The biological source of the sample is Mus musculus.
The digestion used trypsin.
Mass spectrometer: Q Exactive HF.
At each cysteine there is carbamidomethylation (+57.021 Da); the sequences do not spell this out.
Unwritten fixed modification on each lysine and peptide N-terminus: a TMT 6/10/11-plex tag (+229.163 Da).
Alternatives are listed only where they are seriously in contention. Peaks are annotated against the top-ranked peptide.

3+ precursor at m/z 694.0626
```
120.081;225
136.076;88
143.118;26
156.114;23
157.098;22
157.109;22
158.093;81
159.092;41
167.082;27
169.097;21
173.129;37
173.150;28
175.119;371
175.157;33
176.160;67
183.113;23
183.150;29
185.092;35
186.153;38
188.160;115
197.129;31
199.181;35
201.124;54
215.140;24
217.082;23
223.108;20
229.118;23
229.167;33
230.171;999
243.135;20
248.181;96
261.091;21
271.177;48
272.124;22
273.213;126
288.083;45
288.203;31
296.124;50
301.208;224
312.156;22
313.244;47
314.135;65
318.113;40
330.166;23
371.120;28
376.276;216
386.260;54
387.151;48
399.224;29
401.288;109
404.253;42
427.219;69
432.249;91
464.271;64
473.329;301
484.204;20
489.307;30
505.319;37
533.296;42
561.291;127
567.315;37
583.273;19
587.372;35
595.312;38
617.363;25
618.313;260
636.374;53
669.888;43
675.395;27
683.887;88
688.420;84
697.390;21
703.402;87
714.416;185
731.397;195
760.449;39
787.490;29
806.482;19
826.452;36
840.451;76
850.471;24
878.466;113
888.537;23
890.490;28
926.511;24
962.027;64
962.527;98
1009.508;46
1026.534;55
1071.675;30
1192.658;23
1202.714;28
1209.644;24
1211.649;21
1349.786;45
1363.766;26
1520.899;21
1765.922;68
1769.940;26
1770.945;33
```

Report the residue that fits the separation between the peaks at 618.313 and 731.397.
The difference is 113.084, which corresponds to leucine or isoleucine (L/I), residue mass 113.084.

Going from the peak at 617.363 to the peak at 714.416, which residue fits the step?
A residue mass of 97.053, that of proline (P), matches the observed gap of 97.053.

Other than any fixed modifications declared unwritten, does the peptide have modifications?
None.

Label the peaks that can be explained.
175.12 (y1 +R); 288.20 (y2 +L); 401.29 (y3 +L); 617.36 (y5 +SE); 714.42 (y6 +P); 1071.68 (y7 +K); 1202.71 (y8 +M); 1349.79 (y9 +F); 675.40 (y9^2); 760.45 (y11^2 +GI); 890.49 (y13^2 +ME); 301.21 (b1 +A); 432.25 (b2 +M); 561.29 (b3 +E); 618.31 (b4 +G); 731.40 (b5 +I); 878.47 (b6 +F); 1009.51 (b7 +M); 683.89 (b8^2 +K); 840.45 (b11^2 +PSE); 157.11 (y1-H2O); 158.09 (y1-NH3); 271.18 (y2-NH3); 697.39 (y6-NH3); 273.21 (a1); 404.25 (a2); 533.30 (a3); 703.40 (a5); 850.47 (a6); 296.12 (int(PSE-H2O)); 312.16 (int(SEL-H2O)); 314.14 (int(PSE)); 318.11 (int(MEG)); 330.17 (int(SEL)); 427.22 (int(PSEL)); 636.37 (int(FMK)); 120.08 (imm F); 230.17 (whole tag)

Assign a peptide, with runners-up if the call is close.
AMEGIFMKPSELLR
Confidence: high
Also possible: n/a

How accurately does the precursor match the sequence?
theoretical_mz=694.0615; error=+1.6 ppm.

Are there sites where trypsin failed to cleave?
No, none.

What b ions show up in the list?
b1, b2, b3, b4, b5, b6, b7, b8 and b11.